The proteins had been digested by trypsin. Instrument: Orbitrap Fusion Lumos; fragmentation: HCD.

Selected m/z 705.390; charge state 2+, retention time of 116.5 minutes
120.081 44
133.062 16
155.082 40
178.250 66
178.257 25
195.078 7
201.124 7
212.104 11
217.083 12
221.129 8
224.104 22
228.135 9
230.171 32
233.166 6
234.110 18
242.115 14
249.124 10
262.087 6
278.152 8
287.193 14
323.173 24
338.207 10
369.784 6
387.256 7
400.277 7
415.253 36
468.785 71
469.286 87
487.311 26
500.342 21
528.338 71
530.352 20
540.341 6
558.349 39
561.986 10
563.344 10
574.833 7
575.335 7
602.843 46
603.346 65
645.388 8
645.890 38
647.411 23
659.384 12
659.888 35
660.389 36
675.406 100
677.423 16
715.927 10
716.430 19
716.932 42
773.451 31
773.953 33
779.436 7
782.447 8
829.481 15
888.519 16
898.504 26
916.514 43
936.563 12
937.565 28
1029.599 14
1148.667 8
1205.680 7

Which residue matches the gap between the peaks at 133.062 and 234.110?
The distance between the peaks is 101.048, which fits the residue mass of threonine (T), 101.048.

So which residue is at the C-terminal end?
Asparagine (N).

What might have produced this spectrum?
[TMT6plex]-GQIFPGSLFTN (99%)

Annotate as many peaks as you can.
133.062 y1
234.110 y2
287.193 b1
415.253 b2
528.338 b3
675.406 b4
829.481 b6
916.514 b7
1029.599 b8
217.083 y2-NH3
898.504 b7-H2O
387.256 a2
500.342 a3
647.411 a4
888.519 a7
224.104 PGS-H2O internal
242.115 PGS internal
120.081 imm F
230.171 tag ion

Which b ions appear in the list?
b1, b2, b3, b4, b6, b7 and b8.

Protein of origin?
Metallophosphoesterase (Dhaf_3376, B8G2P4), residues 325 to 335.

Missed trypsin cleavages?
No.